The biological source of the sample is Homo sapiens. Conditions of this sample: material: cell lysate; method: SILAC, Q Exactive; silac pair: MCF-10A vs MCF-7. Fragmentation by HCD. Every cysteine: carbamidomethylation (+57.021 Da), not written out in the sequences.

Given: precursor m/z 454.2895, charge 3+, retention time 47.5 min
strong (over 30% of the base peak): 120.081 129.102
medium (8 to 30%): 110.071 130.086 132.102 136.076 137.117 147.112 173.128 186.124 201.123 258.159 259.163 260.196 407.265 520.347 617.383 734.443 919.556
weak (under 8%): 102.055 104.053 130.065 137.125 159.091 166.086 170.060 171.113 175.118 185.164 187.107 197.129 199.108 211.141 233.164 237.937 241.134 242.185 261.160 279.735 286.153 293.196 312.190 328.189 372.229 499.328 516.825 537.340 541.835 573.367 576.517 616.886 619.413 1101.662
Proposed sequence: KSLLGKDVLFLK (confidence 99%)
Modified residues: none
Calculated mass: 1359.8490 Da
Precursor error: -1.7 ppm
Intensity explained: 55%
Bonds covered: 11 of 11
Measured neutral mass: 1359.847 Da
Fragment assignments: y1-18 129.10, imm. F 120.08, y1 147.11, y1-17 130.09, y3 407.27, y2 260.20, y4 520.35, y6 734.44, y8 919.56, y9^2 516.83, b2-17 199.11, y2-18 242.19, y11^2 616.89, y10^2 573.37, b5 499.33, y5 619.41, b3-17 312.19, b10 1101.66